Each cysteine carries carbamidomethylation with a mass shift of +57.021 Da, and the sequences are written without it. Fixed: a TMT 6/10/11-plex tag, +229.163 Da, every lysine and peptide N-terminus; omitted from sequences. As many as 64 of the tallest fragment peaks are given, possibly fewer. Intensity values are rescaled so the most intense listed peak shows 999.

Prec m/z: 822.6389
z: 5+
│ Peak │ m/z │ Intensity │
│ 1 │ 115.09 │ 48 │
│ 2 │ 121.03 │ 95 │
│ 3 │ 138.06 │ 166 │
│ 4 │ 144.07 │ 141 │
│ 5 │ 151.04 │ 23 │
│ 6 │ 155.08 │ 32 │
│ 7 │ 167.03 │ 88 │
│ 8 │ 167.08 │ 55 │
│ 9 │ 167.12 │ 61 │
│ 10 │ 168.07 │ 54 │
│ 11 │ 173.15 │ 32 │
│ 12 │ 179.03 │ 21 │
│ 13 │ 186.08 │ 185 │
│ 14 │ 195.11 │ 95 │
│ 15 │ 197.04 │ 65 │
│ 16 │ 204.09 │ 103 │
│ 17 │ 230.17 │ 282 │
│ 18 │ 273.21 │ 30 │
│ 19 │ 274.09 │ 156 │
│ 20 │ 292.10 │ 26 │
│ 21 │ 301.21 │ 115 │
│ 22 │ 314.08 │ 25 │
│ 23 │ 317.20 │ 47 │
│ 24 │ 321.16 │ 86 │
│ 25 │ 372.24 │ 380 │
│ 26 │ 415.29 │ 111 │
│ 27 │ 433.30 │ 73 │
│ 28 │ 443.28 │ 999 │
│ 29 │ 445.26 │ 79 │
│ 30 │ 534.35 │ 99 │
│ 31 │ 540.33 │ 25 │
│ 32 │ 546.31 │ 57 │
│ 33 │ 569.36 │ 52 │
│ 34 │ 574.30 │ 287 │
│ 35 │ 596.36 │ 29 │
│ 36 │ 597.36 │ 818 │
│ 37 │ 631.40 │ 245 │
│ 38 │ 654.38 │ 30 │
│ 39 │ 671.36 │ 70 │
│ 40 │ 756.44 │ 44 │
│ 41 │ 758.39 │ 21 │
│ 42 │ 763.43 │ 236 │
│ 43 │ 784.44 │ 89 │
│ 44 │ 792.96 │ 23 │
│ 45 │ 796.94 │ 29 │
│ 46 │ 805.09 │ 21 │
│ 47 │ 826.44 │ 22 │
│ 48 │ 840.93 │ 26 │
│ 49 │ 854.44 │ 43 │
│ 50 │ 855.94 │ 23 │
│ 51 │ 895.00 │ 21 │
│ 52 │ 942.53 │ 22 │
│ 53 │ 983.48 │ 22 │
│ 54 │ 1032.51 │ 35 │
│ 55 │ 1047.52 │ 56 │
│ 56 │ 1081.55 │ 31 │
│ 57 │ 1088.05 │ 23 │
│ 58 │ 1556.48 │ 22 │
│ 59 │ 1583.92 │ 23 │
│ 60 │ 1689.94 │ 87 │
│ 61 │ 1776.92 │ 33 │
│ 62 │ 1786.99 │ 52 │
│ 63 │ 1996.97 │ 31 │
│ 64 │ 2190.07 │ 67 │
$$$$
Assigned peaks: -
Best candidate: not identified

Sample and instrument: The sample was taken from Homo sapiens. enzyme=trypsin. The instrument was Q Exactive. The software merged each recognised isotope cluster into one peak at charge 1.